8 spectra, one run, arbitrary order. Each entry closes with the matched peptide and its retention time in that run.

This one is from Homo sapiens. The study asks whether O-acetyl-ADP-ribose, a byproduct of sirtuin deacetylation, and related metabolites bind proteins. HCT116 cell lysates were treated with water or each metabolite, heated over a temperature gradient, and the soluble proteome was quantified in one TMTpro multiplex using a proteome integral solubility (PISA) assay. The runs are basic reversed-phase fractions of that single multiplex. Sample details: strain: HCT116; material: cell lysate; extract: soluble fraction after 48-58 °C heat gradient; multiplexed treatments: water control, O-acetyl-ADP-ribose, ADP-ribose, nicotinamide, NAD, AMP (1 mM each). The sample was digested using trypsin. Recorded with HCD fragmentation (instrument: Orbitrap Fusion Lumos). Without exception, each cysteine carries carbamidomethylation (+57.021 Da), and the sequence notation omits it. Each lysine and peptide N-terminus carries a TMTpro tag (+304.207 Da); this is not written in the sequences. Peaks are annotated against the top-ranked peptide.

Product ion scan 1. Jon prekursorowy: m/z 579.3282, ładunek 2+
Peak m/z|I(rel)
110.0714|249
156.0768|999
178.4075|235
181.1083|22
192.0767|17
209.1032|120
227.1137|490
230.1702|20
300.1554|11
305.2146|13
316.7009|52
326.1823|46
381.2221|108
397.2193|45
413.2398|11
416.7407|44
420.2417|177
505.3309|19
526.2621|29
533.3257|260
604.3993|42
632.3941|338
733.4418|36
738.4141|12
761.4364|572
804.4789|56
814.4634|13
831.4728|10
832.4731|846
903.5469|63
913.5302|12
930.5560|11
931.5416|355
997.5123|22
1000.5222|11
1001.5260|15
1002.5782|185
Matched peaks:
y1 +H 156.08
y2 +A 227.11
y3 +V 326.18
y4 +A 397.22
y5 +E 526.26
y7 +LV 738.41
b1 +D 420.24
b2 +L 533.33
b3 +V 632.39
b4 +E 761.44
b5 +A 832.47
b6 +V 931.54
b7 +A 1002.58
y2-H2O 209.10
b5-H2O 814.46
b6-H2O 913.53
a2 505.33
a3 604.40
a4 733.44
a5 804.48
a6 903.55
internal VEA 300.16
internal LVEA 413.24
imm. H 110.07
tag ion 305.21
Best match: DLVEAVAH
Assignment confidence: 99%
Close rivals: none
Elution time: 26.9 minutes

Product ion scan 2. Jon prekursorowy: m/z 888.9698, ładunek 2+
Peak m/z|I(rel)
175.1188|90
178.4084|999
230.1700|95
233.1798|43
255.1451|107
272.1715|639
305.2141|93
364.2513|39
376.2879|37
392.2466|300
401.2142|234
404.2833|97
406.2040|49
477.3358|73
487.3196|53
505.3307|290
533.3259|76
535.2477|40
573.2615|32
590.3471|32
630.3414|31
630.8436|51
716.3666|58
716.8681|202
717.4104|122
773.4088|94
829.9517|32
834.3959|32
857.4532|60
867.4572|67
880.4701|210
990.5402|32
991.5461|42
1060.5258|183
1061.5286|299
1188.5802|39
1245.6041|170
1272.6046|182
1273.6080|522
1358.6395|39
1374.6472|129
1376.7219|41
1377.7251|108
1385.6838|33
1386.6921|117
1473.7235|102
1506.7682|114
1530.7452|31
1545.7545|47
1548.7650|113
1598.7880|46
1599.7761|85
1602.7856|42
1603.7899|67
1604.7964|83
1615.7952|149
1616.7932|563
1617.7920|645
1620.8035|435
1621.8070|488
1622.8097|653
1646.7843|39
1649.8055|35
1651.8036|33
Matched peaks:
y1 +R 175.12
y2 +P 272.17
y3 +E 401.21
y5 +GD 573.26
y10 1060.53
y12 +PD 1272.60
y13 +L 1385.68
b1 +S 392.25
b2 +L 505.33
b4 +PD 717.41
b7 +TTA 990.54
b11 1376.72
y2-NH3 255.15
b2-H2O 487.32
a1 364.25
a2 477.34
tag ion 305.21
Best match: SLPDTTATLGDEPR
Assignment confidence: 99%
Close rivals: none
Elution time: 26.3 minutes

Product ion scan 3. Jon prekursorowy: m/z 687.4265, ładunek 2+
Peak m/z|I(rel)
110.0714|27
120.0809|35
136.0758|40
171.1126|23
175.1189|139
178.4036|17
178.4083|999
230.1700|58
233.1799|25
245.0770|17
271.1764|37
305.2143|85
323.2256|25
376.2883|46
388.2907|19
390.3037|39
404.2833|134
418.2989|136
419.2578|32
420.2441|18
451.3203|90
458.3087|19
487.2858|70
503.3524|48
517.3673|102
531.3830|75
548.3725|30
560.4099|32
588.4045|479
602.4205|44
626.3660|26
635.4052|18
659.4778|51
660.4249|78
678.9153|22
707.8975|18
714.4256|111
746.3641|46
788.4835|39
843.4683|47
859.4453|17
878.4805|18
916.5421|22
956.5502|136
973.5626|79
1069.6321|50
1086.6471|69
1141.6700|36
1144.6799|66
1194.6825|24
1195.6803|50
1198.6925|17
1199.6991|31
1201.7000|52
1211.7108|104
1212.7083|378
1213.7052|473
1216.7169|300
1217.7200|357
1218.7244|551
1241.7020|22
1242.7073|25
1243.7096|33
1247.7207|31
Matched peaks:
y1 +R 175.12
y4 +GLI 458.31
y6 +QQ 714.43
y7 +E 843.47
y8 +L 956.55
b1 +L 418.30
b2 +L 531.38
b3 +E 660.42
b4 +Q 788.48
b5 +Q 916.54
b6 +G 973.56
b7 +L 1086.65
y2-NH3 271.18
a1 390.30
precursor-NH3 2+ 678.92
tag ion 305.21
Best match: LLEQQGLIR
Assignment confidence: 99%
Close rivals: none
Elution time: 42.9 minutes

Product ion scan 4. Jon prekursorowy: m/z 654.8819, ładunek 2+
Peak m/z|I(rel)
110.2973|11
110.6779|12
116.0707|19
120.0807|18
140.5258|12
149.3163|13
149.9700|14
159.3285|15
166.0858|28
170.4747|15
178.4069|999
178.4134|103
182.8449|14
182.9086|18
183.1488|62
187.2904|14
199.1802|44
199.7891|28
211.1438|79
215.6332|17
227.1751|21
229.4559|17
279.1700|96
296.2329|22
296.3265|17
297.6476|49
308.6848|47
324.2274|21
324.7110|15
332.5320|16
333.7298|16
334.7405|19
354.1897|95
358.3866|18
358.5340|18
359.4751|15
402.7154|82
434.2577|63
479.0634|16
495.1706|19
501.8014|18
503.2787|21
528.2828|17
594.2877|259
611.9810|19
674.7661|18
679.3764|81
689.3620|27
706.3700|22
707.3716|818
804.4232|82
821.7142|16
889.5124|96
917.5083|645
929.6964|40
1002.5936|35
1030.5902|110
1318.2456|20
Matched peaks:
y1 +F 166.09
y2 +I 279.17
b1 +E 434.26
b2 +C 594.29
b3 +L 707.37
b4 +P 804.42
b5 +L 917.51
b6 +I 1030.59
b3-H2O 689.36
a3 679.38
a5 889.51
a6 1002.59
internal LP-CO 183.15
internal LI-CO 199.18
internal LP 211.14
internal LI 227.18
internal LPL 324.23
imm. F 120.08
Best match: ECLPLIIF
Assignment confidence: 99%
Close rivals: none
Elution time: 85.1 minutes

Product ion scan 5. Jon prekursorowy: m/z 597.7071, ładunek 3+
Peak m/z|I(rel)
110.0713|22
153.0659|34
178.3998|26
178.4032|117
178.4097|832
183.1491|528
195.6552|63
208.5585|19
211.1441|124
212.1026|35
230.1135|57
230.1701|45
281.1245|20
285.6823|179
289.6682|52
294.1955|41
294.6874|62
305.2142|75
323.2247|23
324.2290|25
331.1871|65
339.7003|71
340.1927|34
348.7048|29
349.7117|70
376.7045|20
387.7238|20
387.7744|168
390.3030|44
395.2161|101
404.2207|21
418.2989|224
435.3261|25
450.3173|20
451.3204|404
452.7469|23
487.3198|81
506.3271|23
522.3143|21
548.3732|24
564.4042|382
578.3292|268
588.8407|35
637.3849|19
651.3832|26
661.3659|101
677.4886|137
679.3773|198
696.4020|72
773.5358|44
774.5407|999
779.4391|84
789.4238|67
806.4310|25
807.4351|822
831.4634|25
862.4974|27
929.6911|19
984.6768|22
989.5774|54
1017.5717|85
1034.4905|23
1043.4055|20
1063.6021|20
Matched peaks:
y1 +K 451.32
y2 +L 564.40
y3 +L 677.49
y4 +P 774.54
y4 2+ 387.77
y6 +PI 984.68
b1 +I 418.30
b2 +C 578.33
b3 +T 679.38
b4 +Q 807.44
b6 +PI 1017.57
b3-H2O 661.37
b4-H2O 789.42
a1 390.30
a3 651.38
a4 779.44
a6 989.58
internal PI-CO 183.15
internal PI 211.14
internal TQ-H2O 212.10
internal TQ 230.11
internal IPL 324.23
tag ion 305.21
Best match: ICTQPIPLLK
Assignment confidence: 99%
Close rivals: none
Elution time: 78.4 minutes

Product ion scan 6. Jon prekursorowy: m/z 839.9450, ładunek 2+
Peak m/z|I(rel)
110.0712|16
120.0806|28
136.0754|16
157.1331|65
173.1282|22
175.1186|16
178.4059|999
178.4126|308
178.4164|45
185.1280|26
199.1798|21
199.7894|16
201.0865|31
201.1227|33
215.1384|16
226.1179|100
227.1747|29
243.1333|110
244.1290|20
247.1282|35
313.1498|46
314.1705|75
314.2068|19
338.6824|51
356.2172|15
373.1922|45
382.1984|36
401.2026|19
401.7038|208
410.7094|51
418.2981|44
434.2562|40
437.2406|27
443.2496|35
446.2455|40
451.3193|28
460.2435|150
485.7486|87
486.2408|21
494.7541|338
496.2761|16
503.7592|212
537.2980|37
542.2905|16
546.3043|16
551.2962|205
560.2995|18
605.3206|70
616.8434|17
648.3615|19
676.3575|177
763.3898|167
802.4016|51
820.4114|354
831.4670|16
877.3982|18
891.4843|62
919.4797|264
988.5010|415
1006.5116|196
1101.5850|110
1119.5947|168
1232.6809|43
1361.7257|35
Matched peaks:
y2 +LD 247.13
b1 +E 434.26
b3 +GN 605.32
b4 +A 676.36
b5 +S 763.39
b6 +G 820.41
b7 +V 919.48
b8 +S 1006.51
b9 +L 1119.59
b10 +L 1232.68
b11 +E 1361.73
b6-H2O 802.40
b8-H2O 988.50
b9-H2O 1101.59
a4 648.36
a7 891.48
internal SGV-H2O 226.12
internal SGV 244.13
internal LEA 314.17
internal SLL 314.21
internal LLE 356.22
internal SLLE 443.25
Best match: EGNASGVSLLEALD
Assignment confidence: 99%
Close rivals: none
Elution time: 82.8 minutes

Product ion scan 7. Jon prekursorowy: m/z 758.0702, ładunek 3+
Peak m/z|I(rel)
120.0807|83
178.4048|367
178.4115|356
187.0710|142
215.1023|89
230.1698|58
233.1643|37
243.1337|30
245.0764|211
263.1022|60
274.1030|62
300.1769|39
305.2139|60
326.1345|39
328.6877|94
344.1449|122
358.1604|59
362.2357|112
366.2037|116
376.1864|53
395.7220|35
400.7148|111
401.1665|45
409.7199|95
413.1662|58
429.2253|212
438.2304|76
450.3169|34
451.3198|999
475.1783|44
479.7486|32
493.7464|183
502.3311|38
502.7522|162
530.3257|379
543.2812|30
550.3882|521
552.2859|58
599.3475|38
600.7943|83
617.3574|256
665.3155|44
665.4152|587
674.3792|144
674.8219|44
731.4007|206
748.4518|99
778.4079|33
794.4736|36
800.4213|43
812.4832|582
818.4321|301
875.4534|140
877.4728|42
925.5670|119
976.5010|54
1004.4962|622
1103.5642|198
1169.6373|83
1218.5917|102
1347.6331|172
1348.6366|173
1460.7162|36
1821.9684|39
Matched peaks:
y1 +K 451.32
y2 +V 550.39
y3 +D 665.42
y4 +F 812.48
y5 +L 925.57
y7 +DE 1169.64
b1 +G 362.24
b3 +PA 530.33
b4 +S 617.36
b5 +G 674.38
b6 +G 731.40
b7 +S 818.43
b8 +G 875.45
b9 +E 1004.50
b10 +V 1103.56
b11 +D 1218.59
b12 +E 1347.63
b13 +L 1460.72
y4-H2O 794.47
b4-H2O 599.35
b7-H2O 800.42
a3 502.33
a9 976.50
internal GE 187.07
internal VD 215.10
internal EL 243.13
internal DE 245.08
internal FD 263.10
internal SGE 274.10
internal EVD-H2O 326.13
internal EVD 344.14
internal DEL 358.16
internal LFD 376.19
internal GEVD 401.17
imm. F 120.08
tag ion 305.21
b12 M+1 1348.64
Best match: GPASGGSGEVDELFDVK
Assignment confidence: 99%
Close rivals: none
Elution time: 65.4 minutes

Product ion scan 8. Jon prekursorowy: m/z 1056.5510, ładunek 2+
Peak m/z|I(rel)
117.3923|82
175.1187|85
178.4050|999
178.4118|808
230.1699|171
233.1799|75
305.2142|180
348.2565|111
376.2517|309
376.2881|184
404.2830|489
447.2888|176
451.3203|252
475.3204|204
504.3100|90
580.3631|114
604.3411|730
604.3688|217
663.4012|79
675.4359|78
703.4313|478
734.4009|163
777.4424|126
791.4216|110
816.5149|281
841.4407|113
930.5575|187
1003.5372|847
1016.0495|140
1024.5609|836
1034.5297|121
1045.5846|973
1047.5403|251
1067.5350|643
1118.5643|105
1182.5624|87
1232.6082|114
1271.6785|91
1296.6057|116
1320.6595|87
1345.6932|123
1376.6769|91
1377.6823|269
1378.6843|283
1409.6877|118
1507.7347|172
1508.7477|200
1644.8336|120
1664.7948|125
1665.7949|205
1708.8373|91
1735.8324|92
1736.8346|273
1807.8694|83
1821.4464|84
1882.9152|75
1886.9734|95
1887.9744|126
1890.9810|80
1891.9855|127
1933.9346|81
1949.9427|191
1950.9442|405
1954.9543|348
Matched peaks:
y1 +K 451.32
y2 +E 580.36
y4 +NM[Oxidation] 841.44
y6 +PE 1067.54
y7 +D 1182.56
y8 +N 1296.61
y9 +L 1409.69
y10 +V 1508.75
y12 +AE 1708.84
b1 +V 404.28
b2 +A 475.32
b4 +EV 703.43
b5 +L 816.51
b6 +N 930.56
b7 +D 1045.58
b9 +PE 1271.68
y3-CH4SO 663.40
y4-CH4SO 777.44
y6-CH4SO 1003.54
y7-CH4SO 1118.56
y8-CH4SO 1232.61
y9-CH4SO 1345.69
y12-CH4SO 1644.83
a1 376.29
a4 675.44
precursor-CH4SO 2+ 1024.56
tag ion 305.21
Best match: VAEVLNDPENM[Oxidation]EK
Assignment confidence: 90%
Close rivals: none
Elution time: 34.2 minutes